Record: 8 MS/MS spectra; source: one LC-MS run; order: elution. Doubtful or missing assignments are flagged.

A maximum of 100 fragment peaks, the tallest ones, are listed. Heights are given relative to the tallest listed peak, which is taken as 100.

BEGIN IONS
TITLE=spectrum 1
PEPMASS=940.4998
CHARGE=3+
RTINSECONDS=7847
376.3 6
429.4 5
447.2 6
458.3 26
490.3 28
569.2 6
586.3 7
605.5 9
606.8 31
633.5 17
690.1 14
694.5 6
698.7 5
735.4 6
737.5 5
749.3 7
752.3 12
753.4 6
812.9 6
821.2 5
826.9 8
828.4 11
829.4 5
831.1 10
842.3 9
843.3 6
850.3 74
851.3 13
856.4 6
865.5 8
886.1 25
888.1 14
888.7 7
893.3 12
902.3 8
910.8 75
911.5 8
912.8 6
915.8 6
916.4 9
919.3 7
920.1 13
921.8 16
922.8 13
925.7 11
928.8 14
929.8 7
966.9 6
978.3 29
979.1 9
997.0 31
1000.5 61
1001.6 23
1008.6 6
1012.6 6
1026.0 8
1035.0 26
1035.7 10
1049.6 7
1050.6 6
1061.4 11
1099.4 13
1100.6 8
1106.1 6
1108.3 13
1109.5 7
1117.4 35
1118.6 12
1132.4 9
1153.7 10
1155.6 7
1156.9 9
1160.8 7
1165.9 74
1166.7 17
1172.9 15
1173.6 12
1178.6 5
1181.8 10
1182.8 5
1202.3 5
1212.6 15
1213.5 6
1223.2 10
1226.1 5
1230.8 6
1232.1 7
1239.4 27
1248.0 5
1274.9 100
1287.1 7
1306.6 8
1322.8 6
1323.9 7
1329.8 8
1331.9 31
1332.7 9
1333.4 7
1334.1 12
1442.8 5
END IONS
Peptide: no reliable match

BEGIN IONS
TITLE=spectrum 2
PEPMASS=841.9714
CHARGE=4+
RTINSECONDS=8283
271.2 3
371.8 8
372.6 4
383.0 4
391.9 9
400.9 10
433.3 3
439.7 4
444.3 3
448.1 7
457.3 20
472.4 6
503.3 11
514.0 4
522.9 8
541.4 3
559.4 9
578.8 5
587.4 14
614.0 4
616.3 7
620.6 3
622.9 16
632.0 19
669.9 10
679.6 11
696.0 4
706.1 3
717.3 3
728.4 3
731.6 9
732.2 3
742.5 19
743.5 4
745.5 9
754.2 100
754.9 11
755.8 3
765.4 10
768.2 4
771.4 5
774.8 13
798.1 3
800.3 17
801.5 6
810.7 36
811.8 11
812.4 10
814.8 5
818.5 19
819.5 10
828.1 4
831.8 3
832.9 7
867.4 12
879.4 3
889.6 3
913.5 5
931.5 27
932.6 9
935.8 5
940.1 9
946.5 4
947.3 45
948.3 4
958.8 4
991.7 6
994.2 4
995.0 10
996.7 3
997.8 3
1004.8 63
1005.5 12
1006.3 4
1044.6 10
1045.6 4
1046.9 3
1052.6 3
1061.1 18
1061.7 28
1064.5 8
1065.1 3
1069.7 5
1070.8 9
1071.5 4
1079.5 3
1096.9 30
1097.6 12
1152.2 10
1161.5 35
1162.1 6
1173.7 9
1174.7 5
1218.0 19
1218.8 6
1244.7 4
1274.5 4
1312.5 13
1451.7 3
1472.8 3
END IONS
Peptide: (+229.16)-GNASGTTLLEALDC(+57.02)ILPPTRPTDK(+229.16)PLR (0.99)
Peak annotations: a3 = 444.3, b3 = 472.4, b4-H2O = 541.4, b4 = 559.4, b10++ = 587.4, b5 = 616.3, b11++ = 622.9, y14+++ = 632.0, b12++ = 679.6, b6 = 717.3, y17+++ = 731.6, y4 = 742.5, y4 M+1 = 743.5, y11++ = 754.2, y18+++ = 774.8, b7-H2O = 800.3, y12++ = 810.7, y19+++ = 812.4, b7 = 818.5, b7 M+1 = 819.5, y13++ = 867.4, b8-H2O = 913.5, b8 = 931.5, b8 M+1 = 932.6, y14++ = 947.3, y15++ = 1004.8, b9 = 1044.6, b9 M+1 = 1045.6, y16++ = 1061.1, y17++ = 1096.9, y18-H2O++ = 1152.2, y18++ = 1161.5, b10 = 1173.7, b10 M+1 = 1174.7, y19++ = 1218.0, b11 = 1244.7, y20++ = 1274.5, b23++ or y9 = 1312.5, b13 = 1472.8

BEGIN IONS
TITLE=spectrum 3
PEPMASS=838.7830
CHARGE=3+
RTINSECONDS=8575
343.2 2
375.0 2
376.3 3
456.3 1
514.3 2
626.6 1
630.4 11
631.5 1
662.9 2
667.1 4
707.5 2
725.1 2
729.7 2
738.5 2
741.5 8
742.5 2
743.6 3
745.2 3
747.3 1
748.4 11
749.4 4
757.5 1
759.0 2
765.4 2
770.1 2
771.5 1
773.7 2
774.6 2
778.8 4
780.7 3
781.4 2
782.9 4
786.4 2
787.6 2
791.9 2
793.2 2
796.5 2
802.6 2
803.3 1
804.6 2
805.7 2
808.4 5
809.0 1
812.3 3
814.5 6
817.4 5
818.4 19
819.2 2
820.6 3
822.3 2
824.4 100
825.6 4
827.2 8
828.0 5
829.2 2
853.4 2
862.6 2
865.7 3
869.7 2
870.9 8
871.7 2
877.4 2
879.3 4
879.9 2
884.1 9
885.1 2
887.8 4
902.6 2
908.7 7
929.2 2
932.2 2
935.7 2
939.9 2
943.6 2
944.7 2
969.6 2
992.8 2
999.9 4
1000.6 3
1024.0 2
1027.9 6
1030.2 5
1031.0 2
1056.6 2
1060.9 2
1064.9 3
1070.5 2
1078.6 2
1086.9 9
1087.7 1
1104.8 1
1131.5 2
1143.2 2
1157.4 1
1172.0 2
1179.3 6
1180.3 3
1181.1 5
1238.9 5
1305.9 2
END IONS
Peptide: (+229.16)-IIGLDQVAGMSETALPGAFK(+229.16) with a calcium ion in place of two protons (+37.947 Da); the site is not settled (0.40)
Peak annotations: y1 = 376.3, b5 or b12++ = 741.5, y5 = 748.4, y5 M+1 = 749.4, b13++ = 791.9, b14-H2O++ = 818.4, b14++ = 827.2, b15++ = 884.1, y18++ = 1030.2, y19++ = 1086.9

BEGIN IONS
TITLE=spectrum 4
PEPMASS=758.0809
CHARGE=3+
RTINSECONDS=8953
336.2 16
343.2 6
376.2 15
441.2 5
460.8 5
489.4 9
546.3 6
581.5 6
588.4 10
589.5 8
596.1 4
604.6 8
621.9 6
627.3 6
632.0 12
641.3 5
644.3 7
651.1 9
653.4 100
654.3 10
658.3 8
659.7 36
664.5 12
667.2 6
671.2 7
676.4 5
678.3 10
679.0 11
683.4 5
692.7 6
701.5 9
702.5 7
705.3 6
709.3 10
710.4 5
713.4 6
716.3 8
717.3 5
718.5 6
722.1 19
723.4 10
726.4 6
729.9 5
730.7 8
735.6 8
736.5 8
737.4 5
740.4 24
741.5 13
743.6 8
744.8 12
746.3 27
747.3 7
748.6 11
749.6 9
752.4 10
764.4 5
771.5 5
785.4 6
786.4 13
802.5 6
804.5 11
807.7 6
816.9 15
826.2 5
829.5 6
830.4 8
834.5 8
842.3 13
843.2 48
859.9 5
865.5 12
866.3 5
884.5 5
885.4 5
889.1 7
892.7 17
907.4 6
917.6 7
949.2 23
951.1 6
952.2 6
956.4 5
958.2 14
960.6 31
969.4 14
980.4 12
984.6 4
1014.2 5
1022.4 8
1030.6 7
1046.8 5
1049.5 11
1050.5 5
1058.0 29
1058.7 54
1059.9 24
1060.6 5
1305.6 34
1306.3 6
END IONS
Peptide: (+229.16)-QTELESLSSELSEVLK(+229.16) and a sodium ion in place of a proton (+21.982 Da), position not fixed by the fragments (0.90)
Peak annotations: y1 = 376.2, y2 = 489.4, y3 or b3 = 588.4, y9++ = 621.9, b10++ or y10++ = 678.3, b4-H2O = 683.4, b4 = 701.5, y11++ = 722.1, parent-H2O+++ = 752.4, y12++ or y5-H2O = 786.4, y5 = 804.5, b5 = 830.4, y13++ or b13++ = 843.2, b14++ = 892.7, b15++ or y15-H2O++ = 949.2, y15++ = 958.2, b7 = 1030.6

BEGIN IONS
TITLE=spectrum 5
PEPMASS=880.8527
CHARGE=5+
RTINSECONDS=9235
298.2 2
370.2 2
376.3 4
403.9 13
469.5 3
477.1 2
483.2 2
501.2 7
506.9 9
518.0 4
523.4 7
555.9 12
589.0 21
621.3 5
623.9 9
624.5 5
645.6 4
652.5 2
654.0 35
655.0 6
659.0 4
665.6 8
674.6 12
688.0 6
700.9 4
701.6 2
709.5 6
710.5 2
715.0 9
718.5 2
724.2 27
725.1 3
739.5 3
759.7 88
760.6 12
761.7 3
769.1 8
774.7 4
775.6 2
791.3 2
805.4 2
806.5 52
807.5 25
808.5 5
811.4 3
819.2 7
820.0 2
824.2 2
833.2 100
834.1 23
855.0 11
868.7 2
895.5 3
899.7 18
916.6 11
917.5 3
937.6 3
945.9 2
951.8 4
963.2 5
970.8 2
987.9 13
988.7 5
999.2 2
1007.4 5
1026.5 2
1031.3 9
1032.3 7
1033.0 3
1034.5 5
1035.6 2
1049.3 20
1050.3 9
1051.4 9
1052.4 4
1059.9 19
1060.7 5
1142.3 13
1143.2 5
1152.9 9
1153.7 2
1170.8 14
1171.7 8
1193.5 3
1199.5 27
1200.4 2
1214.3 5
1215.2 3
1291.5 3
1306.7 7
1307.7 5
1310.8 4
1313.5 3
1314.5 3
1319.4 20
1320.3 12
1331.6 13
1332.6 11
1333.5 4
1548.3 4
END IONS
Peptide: (+229.16)-K(+229.16)IGYNPDTVAFVPISGWN(+0.98)GDNM(+15.99)LEPSANMPWFK(+229.16) (0.55) / (+229.16)-K(+229.16)IGYNPDTVAFVPISGWNGDN(+0.98)M(+15.99)LEPSANMPWFK(+229.16) (0.15) / (+229.16)-K(+229.16)IGYNPDTVAFVPISGWNGDNM(+15.99)LEPSAN(+0.98)MPWFK(+229.16) (0.10)
Same sequence; the site is what is uncertain.
Peak annotations, assuming the first: y1 = 376.3, y4++ = 403.9, y2 = 523.4, b7++ = 623.9, y9++ = 654.0, b8++ = 674.6, y3 = 709.5, y3 M+1 = 710.5, b9++ = 724.2, b10++ = 759.7, y4 = 806.5, y4 M+1 = 807.5, b11++ = 833.2, y5 = 937.6, b14++ = 987.9, b15++ = 1031.3, y16++ = 1049.3, y6 or b16-NH3++ = 1051.4, b16++ = 1059.9, y17++ = 1142.3, b17++ = 1152.9, y18++ = 1170.8, y19++ = 1214.3, y9 = 1306.7, y9 M+1 = 1307.7, y21++ = 1319.4

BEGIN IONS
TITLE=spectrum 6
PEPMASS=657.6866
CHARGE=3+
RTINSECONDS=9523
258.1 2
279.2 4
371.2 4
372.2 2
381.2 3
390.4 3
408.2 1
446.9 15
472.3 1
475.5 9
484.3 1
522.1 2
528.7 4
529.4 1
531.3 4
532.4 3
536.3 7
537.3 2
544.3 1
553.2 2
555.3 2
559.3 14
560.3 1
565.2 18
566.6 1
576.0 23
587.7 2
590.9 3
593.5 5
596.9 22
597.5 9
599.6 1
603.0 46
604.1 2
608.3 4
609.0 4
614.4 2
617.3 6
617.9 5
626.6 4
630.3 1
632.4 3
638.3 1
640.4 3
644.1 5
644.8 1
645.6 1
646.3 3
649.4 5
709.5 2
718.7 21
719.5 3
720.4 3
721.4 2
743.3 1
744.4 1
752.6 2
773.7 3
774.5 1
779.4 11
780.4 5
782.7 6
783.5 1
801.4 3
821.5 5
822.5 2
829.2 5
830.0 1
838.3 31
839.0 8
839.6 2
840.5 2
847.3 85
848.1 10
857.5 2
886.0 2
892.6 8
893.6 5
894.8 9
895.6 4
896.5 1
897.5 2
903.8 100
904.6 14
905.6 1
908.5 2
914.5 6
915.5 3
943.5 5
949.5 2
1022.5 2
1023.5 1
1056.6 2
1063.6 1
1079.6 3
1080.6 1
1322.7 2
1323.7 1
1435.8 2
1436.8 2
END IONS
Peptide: (+229.16)-MAVTFIGNSTAIQELF (0.90)
Peak annotations: y2 = 279.2, b6++ = 446.9, b7++ = 475.5, b3 = 531.3, y4 = 536.3, y4 M+1 = 537.3, b9++ = 576.0, b10++ = 626.6, y5 = 649.4, b12++ = 718.7, y6 = 720.4, y6 M+1 = 721.4, b5 = 779.4, b5 M+1 = 780.4, y7 = 821.5, y7 M+1 = 822.5, b14-H2O++ = 838.3, b14++ = 847.3, b6 = 892.6, b6 M+1 = 893.6, b15-H2O++ = 894.8, b15++ = 903.8, b7 = 949.5, y10 = 1079.6, y10 M+1 = 1080.6, b12 = 1435.8, b12 M+1 = 1436.8

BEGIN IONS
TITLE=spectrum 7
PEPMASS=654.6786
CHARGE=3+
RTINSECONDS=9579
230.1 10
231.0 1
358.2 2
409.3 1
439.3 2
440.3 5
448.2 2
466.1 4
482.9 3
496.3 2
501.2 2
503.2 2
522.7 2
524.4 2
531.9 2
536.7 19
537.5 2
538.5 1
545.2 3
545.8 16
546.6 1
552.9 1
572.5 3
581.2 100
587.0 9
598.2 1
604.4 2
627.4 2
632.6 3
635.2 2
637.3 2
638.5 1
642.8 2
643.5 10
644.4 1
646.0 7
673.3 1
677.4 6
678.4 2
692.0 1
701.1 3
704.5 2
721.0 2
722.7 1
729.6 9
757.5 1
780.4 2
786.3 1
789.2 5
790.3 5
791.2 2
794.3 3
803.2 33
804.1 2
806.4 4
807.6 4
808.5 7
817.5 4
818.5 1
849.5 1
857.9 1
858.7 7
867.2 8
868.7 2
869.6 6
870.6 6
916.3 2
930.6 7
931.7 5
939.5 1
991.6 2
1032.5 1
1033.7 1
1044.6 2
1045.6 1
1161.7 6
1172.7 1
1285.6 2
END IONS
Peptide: (+229.16)-TMLELLNQLDGFQPN (0.90)
Peak annotations: y2 = 230.1, y3 = 358.2, b7++ = 522.7, y5-NH3 = 545.2, b8++ = 587.0, b9++ = 643.5, y6 = 677.4, y6 M+1 = 678.4, b10++ = 701.1, b11++ = 729.6, b12++ = 803.2, b5 = 817.5, b5 M+1 = 818.5, b13++ = 867.2, b6 = 930.6, b6 M+1 = 931.7

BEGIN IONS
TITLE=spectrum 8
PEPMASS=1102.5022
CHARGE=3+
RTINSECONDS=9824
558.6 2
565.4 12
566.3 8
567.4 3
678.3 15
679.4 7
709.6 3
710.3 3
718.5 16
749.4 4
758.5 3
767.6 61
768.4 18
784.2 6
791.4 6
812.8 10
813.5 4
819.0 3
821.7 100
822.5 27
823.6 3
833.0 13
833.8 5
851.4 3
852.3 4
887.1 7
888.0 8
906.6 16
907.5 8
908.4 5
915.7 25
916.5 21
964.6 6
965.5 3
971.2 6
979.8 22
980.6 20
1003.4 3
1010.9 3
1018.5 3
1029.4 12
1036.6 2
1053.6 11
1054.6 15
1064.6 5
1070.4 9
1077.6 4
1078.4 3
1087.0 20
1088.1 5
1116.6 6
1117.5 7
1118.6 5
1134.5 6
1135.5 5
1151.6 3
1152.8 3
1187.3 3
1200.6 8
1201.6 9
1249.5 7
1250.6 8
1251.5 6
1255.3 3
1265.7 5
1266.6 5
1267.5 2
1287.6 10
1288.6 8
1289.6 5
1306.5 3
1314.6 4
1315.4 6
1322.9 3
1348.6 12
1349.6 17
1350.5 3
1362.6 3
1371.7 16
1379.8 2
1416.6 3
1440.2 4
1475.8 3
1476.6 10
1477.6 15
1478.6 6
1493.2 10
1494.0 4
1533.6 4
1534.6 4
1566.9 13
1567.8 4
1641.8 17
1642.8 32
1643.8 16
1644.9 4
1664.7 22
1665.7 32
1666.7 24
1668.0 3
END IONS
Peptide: (+229.16)-EYGS(+79.97)TSSIDVQGMPEQSFFDILNEFR (0.55) / (+229.16)-EYGSTS(+79.97)SIDVQGMPEQSFFDILNEFR (0.20) / (+229.16)-EYGST(+79.97)SSIDVQGMPEQSFFDILNEFR (0.10) / (+229.16)-EYGSTSS(+79.97)IDVQGMPEQSFFDILNEFR (0.05)
Same sequence; the site is what is uncertain.
Peak annotations, assuming the first: y4 = 565.4, y5 = 678.3, y5 M+1 = 679.4, b5-H3PO4 = 749.4, b12++ = 767.6, y6 = 791.4, y13++ = 821.7, b13++ = 833.0, y14++ = 887.1, y7 or y15-H2O++ = 906.6, y15++ = 915.7, y16++ = 979.8, y17++ = 1029.4, y8 or b17++ = 1053.6, b8 = 1134.5, b8 M+1 = 1135.5, b9 = 1249.5, b10-H3PO4 = 1250.6, b10-H3PO4 M+1 = 1251.5, b21-H3PO4++ = 1265.7, y10 = 1287.6, y10 M+1 = 1288.6, b21++ = 1314.6, b10 = 1348.6, b11 = 1476.6, b12 = 1533.6, b12 M+1 = 1534.6, y13 = 1641.8, b13 = 1664.7

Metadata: The material is from Homo sapiens. Sample conditions: fraction: 2. Enzyme used for proteolysis: trypsin. The peptide ions were fragmented by CID; the mass spectrometer was Orbitrap Fusion Lumos. Fragment masses are of low resolution, good to about 0.5 m/z.